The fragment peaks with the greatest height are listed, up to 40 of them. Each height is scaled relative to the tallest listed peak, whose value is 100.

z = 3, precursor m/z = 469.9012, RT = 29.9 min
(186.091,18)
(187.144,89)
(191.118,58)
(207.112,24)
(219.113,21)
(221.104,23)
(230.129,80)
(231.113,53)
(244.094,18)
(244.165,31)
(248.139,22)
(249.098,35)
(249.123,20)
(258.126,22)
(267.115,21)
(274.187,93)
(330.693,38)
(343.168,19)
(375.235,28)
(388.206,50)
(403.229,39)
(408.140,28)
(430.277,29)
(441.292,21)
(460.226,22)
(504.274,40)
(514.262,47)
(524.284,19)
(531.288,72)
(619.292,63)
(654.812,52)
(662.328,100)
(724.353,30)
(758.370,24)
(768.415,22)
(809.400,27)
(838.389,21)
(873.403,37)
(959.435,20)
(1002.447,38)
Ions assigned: y3 (375.235); y4 (504.274); y5(2+) (330.693); y6(2+) (388.206); y10(2+) (619.292); y11(2+) (654.812); y7-NH3 (873.403); y8-NH3 (1002.447)
Best match: VAAFEDDRESLR
Estimated confidence: secure, 99%
Also possible: none in contention
Modifications: none; Molecular formula: C59H94N18O22; Precursor mass error: +2.0 ppm; Share of listed intensity explained: 23%; Source protein: EIF3-interacting protein-like protein (LMXM_36_0250, E9ASE2); Residues: 309-320; Organism: Leishmania mexicana; Order taken from the database: A3-D6, S10-R12

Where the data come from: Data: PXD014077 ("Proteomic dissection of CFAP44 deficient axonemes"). The sample derives from Leishmania mexicana MHOM/GT/2001/U1103. The study asks how loss of the axonemal protein CFAP44 changes the protein composition of the Leishmania mexicana flagellar axoneme. Flagellar skeletons were purified from CFAP44 knockout promastigotes and the parental Cas9 T7 line and compared by label-free quantitative proteomics. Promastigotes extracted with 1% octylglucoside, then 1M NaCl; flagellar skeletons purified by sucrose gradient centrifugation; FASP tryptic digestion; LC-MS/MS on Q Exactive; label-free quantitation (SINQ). Recorded for this sample: strain: MHOM/GT/2001/U1103 Cas9 T7; material: flagellar skeletons (axonemes) of promastigotes; genotype: parental (Cas9 T7); extract: detergent- and salt-insoluble flagellar skeleton fraction. The digest was prepared with trypsin. Fragmentation: HCD; instrument: Q Exactive.